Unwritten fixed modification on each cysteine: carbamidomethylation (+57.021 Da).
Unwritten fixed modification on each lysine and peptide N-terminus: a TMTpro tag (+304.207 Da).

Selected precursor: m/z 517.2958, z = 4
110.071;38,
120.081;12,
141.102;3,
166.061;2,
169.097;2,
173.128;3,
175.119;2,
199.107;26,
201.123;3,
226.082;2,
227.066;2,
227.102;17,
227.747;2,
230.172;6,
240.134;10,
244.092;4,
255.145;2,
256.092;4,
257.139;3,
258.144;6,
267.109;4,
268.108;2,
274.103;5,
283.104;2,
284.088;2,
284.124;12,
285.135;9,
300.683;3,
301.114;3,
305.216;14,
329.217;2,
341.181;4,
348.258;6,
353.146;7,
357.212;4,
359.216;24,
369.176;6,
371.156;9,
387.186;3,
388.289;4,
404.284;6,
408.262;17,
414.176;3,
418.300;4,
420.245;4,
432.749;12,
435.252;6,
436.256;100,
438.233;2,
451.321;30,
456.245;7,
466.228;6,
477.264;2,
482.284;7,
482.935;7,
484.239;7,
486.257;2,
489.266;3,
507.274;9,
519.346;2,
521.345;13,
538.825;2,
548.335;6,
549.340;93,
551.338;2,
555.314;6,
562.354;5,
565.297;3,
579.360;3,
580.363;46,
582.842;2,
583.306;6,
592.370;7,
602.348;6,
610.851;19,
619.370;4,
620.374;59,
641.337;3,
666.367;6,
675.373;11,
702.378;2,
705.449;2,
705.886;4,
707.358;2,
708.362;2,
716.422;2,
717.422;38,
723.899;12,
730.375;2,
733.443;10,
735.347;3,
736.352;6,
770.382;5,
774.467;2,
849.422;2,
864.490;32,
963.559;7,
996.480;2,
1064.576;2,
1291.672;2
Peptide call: MIAPEGSLVFHEK
Chance of being right: 99%
Could also be: -
Modifications: only the fixed ones; Molecular formula: C82[13C]14H154N18[15N]4O25S; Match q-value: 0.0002; Protein: Phosphatidylinositol transfer protein beta isoform (PITPNB, P48739); Protein positions: 74-86; Precursor neutral mass: 2065.154 Da; Residues whose order the peaks leave open: G6-S7
Fragment matches: Imm-H (110.071), Imm-F (120.081), internal-AP-CO (141.102), internal-AP (169.097), internal-SL-CO (173.128), internal-PE-CO (199.107), internal-SL (201.123), internal-PE (227.102), internal-GSL-H2O (240.134), internal-EGS-H2O (256.092), internal-FH-CO (257.139), internal-GSL (258.144), internal-HE (267.109), internal-EGS (274.103), internal-PEG (284.124), internal-FH (285.135), whole tag (305.216), internal-GSLV (357.212), y3²⁺ (359.216), internal-PEGS (371.156), internal-EGSL (387.186), a1 (408.262), internal-FHE (414.176), y4²⁺ (432.749), b1 (436.256), y1 (451.321), y5²⁺ (482.284), y10³⁺ (482.935), internal-PEGSL (484.239), a2 (521.345), y6²⁺ (538.825), b2 (549.340), y2-H2O (562.354), y2 (580.363), internal-PEGSLV (583.306), y8²⁺ (610.851), b3 (620.374), y9-H2O²⁺ (666.367), y9²⁺ (675.373), y10²⁺ (723.899), y4 (864.490), y5 (963.559)

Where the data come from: The specimen is from Homo sapiens. Sample conditions: material: cells. Digestion protease: trypsin. Fragmented by HCD.